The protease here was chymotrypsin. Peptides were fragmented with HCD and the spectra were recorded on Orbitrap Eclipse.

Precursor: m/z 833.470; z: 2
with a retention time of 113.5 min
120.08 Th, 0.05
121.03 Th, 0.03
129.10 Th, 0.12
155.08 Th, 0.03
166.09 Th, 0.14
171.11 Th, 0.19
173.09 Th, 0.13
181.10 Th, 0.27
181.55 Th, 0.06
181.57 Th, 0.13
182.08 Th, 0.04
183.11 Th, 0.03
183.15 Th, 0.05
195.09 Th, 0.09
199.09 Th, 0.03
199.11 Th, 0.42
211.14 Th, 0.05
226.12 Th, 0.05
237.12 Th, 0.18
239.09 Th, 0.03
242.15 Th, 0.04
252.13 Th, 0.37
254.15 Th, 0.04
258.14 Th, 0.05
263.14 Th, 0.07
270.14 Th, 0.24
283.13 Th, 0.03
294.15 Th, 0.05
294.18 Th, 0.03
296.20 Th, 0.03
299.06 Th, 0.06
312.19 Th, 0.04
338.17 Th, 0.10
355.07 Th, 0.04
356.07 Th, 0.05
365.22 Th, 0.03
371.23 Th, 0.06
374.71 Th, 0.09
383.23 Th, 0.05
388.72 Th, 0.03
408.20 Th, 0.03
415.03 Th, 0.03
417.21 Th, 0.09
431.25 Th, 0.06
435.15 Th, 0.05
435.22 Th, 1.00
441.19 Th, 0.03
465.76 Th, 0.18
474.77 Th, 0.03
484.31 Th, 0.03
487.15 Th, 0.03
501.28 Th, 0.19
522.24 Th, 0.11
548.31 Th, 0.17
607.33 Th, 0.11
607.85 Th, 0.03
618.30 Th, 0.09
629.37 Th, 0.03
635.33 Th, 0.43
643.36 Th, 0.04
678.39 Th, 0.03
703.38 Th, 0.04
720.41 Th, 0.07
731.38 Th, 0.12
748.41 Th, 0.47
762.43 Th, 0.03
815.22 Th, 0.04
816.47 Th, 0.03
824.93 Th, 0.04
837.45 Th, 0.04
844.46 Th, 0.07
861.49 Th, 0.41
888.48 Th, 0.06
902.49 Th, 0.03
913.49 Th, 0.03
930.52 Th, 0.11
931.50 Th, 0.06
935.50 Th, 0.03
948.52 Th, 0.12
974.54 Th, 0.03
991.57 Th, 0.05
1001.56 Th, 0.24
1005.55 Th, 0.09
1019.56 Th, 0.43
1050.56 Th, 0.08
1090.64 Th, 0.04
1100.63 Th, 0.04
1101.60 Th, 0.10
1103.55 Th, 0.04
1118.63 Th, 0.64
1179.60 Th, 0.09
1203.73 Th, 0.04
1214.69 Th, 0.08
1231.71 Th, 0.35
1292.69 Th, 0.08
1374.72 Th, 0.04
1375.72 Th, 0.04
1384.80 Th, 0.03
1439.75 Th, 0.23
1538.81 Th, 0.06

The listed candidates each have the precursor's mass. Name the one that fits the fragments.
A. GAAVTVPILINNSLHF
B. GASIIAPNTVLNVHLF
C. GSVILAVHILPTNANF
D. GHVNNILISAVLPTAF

(D)
Ion types: b and y; matched: 1 for A, 1 for B, 1 for C and 17 for D.

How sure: secure, 99%
Fragment assignments:
- 166.09: y1+
- 237.12: y2+
- 338.17: y3+
- 435.22: y4+
- 548.31: y5+
- 195.09: b2+
- 408.20: b4+
- 522.24: b5+
- 635.33: b6+
- 748.41: b7+
- 861.49: b8+
- 431.25: b8++
- 948.52: b9+
- 474.77: b9++
- 1019.56: b10+
- 1118.63: b11+
- 1231.71: b12+
- 417.21: y4-H2O+
- 618.30: b6-NH3+
- 731.38: b7-NH3+
- 844.46: b8-NH3+
- 930.52: b9-H2O+
- 931.50: b9-NH3+
- 465.76: b9-H2O++
- 1001.56: b10-H2O+
- 501.28: b10-H2O++
- 1101.60: b11-NH3+
- 1214.69: b12-NH3+
- 607.85: b12-NH3++
- 607.33: a6+
- 720.41: a7+
- 991.57: a10+
- 1090.64: a11+
- 1203.73: a12+
- 155.08: int(TA-H2O)
- 171.11: int(AV)
- 173.09: int(TA)
- 181.10: int(PT-H2O)
- 183.15: int(LP-CO)
- 199.11: int(PT)
- 211.14: int(LP)
- 252.13: int(PTA-H2O)
- 258.14: int(SAV)
- 270.14: int(PTA)
- 312.19: int(LPT)
- 371.23: int(ISAV)
- 383.23: int(LPTA)
- 120.08: Imm-F